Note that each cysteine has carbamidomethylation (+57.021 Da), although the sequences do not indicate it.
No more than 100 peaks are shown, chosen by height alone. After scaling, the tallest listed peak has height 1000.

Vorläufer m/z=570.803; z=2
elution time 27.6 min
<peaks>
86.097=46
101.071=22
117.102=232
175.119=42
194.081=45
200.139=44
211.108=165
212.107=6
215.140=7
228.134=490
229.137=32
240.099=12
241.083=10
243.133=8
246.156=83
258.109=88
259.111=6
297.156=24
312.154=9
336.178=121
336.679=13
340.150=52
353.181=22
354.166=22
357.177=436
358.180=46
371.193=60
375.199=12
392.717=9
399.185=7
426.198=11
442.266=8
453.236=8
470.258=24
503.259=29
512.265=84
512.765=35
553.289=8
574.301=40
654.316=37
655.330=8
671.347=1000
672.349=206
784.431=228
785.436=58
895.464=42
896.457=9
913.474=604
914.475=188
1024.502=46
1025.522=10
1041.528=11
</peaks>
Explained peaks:
| m/z | ion |
|---|---|
| 175.119 | y1 |
| 246.156 | y2 |
| 375.199 | y3 |
| 503.259 | y4 |
| 671.347 | y6 |
| 336.178 | y6²⁺ |
| 784.431 | y7 |
| 392.717 | y7²⁺ |
| 913.474 | y8 |
| 1041.528 | y9 |
| 228.134 | b2 |
| 357.177 | b3 |
| 470.258 | b4 |
| 654.316 | y6-NH3 |
| 1024.502 | y9-NH3 |
| 512.265 | y9-H2O²⁺ |
| 211.108 | b2-NH3 |
| 340.150 | b3-NH3 |
| 453.236 | b4-NH3 |
| 200.139 | a2 |
| 442.266 | a4 |
| 215.140 | internal EL-CO |
| 240.099 | internal QE-H2O |
| 243.133 | internal EL |
| 258.109 | internal QE |
| 297.156 | internal PAQ |
| 353.181 | internal QEL-H2O |
| 371.193 | internal QEL |
| 426.198 | internal PAQE |
| 86.097 | imm(L/I) |
| 101.071 | imm(Q) |
| 229.137 | b2 iso1 |
| 259.111 | internal QE iso1 |
| 336.679 | y6²⁺ iso1 |
| 358.180 | b3 iso1 |
| 512.765 | y9-H2O²⁺ iso1 |
| 672.349 | y6 iso1 |
| 785.436 | y7 iso1 |
| 914.475 | y8 iso1 |
Best hit: VQELPAQEAR, probability 0.99
Monoisotopic mass: 1139.5935 Da
Cleavages seen: 8 of 9
From protein: Dihydrolipoyllysine-residue succinyltransferase component of 2-oxoglutarate dehydrogenase complex (odhB, A0ABX6EHD8)
Residues: 177-186

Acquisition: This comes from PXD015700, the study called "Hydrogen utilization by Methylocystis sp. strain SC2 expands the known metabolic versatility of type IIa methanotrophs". The sample analysed here came from Methylocystis hydrogenophila. Sample conditions: strain: SC2; material: cells. Protease: trypsin. Mass spectrometer used: Q Exactive.